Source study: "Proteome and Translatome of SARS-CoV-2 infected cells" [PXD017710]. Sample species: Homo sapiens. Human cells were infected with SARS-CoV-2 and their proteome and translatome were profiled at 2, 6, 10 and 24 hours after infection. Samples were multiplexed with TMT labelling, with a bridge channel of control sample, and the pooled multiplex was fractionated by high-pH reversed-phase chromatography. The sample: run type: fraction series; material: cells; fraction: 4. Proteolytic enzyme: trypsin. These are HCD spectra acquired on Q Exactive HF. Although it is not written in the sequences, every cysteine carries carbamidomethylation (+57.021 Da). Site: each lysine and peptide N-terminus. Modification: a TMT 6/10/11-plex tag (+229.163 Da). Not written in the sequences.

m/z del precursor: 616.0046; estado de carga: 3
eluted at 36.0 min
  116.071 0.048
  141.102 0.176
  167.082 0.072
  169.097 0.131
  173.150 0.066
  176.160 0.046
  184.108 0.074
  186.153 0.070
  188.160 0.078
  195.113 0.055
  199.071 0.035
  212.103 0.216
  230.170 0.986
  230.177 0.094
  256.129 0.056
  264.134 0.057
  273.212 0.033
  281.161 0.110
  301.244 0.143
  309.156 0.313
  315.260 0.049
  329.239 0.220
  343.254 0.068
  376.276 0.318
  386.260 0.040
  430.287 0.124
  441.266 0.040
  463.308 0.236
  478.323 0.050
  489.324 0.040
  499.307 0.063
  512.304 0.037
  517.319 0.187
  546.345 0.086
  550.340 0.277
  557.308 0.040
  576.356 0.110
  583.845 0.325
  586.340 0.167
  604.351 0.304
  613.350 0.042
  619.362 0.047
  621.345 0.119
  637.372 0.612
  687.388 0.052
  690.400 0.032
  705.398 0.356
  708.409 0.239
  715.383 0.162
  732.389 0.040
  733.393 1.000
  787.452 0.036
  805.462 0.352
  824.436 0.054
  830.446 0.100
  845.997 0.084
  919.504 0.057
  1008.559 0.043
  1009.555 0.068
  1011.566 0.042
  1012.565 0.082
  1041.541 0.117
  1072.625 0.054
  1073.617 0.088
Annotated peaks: 376.276: y1 +K, 463.308: y2 +S, 550.340: y3 +S, 637.372: y4 +S, 708.409: y5 +A, 805.462: y6 +P, 919.504: y7 +N, 557.308: y9++ +PP, 329.239: b1 +V, 430.287: b2 +T, 517.319: b3 +S, 604.351: b4 +S, 733.393: b5 +E, 830.446: b6 +P, 1041.541: b8 +PN, 619.362: y4-H2O, 690.400: y5-H2O, 787.452: y6-H2O, 499.307: b3-H2O, 586.340: b4-H2O, 715.383: b5-H2O, 301.244: a1, 489.324: a3, 576.356: a4, 705.398: a5, 141.102: PA-CO internal, 169.097: PA internal, 184.108: PN-CO internal, 195.113: PP internal, 212.103: PN internal, 256.129: PAS internal, 309.156: PPN internal, 230.170: whole tag
Sequences that fit:
* VTSSEPPNPASSSK	near certain, 99%
PTMs: only the fixed ones; Elemental formula: C73[13C]8H134N18[15N]2O28; Theoretical neutral mass: 1844.9886 Da; Mass error: +1.8 ppm; Matched intensity: 77%; Order taken from the database: none